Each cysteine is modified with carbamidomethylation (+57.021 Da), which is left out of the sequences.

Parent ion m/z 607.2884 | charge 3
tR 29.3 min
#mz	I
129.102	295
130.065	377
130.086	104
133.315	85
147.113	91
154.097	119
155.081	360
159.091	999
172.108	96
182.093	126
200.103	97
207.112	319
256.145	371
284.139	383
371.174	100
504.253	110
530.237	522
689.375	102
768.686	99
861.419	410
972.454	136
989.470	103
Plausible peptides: {"QASFNPWQGDGKGNWK": "fairly high, 90%"}
Modified residues: none
Bond coverage: 6 of 15
Peak identities: immonium W 159.091 | b5-18 530.237 | y8 861.419 | internal-PW 284.139 | internal-PW-28 256.145 | y1-18 129.102 | y9-17 972.454 | b2-18 182.093 | y4 504.253 | y1-17 130.086 | y9 989.470 | y6 689.375 | b2 200.103 | a2 172.108 | y1 147.113

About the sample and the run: The sample originates from Hemiscolopendra marginata. Recorded for this sample: material: whole venom; treatment: spiked with E. coli protein standards. The enzyme used for digestion was trypsin. MS/MS acquired on Q Exactive.